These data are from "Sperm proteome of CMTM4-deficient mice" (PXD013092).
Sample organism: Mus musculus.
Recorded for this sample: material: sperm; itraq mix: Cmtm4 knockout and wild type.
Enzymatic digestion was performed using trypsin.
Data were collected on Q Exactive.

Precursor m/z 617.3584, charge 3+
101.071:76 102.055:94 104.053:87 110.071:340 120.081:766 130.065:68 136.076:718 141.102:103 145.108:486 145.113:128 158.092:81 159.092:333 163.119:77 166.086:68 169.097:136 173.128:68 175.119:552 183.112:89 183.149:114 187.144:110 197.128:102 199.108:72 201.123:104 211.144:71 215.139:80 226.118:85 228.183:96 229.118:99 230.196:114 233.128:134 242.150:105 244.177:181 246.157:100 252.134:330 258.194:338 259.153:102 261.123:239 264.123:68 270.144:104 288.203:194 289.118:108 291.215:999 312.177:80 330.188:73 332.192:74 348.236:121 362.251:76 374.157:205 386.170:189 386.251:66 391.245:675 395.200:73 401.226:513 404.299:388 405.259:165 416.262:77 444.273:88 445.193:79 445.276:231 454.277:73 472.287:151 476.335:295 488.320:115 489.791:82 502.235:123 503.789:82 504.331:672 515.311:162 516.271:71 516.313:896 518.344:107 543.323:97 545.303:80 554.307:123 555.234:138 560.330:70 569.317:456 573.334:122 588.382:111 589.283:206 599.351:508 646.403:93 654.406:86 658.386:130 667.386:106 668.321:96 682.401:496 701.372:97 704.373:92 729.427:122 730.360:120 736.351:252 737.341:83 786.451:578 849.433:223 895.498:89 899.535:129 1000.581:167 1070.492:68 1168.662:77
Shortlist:
1. (+144.10)-NAAPALPATLGALEQLR (99%)
PTMs: an iTRAQ 4-plex tag on the N-terminus; Chemical formula: C79[13C]3H140N23[15N]O24; Precursor error: -0.5 ppm; Explained intensity: 27%; Bond coverage: 14 of 16; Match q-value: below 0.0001; Species: Mus musculus
Peak identities: 101.071 [imm. Q], 102.055 [imm. E], 145.108 [whole tag], 158.092 [y(1)-NH3], 175.119 [y(1)], 242.150 [LGA internal], 252.134 [PAT-H2O internal], 259.153 [b(1)], 270.144 [PAT internal], 288.203 [y(2)], 312.177 [b(2)-H2O], 330.188 [b(2)], 401.226 [b(3)], 416.262 [y(3)], 545.303 [y(4)], 569.317 [b(5)], 654.406 [a(6)], 658.386 [y(5)], 682.401 [b(6)], 729.427 [y(6)], 786.451 [y(7)], 899.535 [y(8)], 1000.581 [y(9)], 1168.662 [y(11)]